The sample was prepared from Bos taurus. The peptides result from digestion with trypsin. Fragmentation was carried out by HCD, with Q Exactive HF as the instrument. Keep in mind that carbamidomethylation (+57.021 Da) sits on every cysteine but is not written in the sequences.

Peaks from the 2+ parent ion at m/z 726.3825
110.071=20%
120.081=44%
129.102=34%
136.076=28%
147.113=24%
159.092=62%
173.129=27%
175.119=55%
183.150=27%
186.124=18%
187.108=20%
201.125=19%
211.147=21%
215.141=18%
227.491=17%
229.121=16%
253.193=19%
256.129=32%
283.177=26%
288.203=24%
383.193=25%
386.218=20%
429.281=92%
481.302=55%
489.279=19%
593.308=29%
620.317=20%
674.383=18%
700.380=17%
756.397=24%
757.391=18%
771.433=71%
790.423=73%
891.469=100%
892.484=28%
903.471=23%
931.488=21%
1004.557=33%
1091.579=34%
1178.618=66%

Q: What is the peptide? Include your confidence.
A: SSVSSLTGLMSNIR
Estimated confidence: 0.99

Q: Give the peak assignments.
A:
175.12,y1
256.13,b3-H2O
288.20,y2
489.28,y4
620.32,y5
790.42,y7
891.47,y8
1004.56,y9
1091.58,y10
1178.62,y11

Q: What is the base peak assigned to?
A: What appears at m/z 891.469 is y8, namely the last 8 residues (TGLMSNIR), charge 1+.